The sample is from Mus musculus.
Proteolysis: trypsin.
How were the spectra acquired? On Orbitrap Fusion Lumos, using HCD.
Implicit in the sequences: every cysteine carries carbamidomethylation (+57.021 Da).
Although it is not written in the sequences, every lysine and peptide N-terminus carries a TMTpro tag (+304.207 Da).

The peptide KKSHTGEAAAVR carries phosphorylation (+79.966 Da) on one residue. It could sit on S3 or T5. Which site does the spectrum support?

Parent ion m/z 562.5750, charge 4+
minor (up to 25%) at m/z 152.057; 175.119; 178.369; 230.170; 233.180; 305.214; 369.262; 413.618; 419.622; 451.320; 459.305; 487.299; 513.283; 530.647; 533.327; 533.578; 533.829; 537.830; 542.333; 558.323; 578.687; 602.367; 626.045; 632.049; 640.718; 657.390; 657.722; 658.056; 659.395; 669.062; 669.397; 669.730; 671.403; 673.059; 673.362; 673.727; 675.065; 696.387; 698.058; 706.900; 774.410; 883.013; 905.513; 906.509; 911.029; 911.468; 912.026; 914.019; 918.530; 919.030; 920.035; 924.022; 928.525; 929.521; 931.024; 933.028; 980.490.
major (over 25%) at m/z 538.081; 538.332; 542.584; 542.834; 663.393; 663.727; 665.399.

Site assignment: S3 (KKS(ph)HTGEAAAVR). y8 at 774.410 and y9 at 911.468 can be explained by S3 but not by T5.

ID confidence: confident, 98%
Marked peaks: 175.119 [y1], 305.214 [tag ion], 369.262 [b1^2], 487.299 [y5], 538.081 [p-H3PO4^4], 538.332 [p-H3PO4^4 13C], 558.323 [p-NH3^4], 673.362 [y7], 706.900 [y11-H3PO4^2], 774.410 [y8], 911.468 [y9], 980.490 [y10-H3PO4]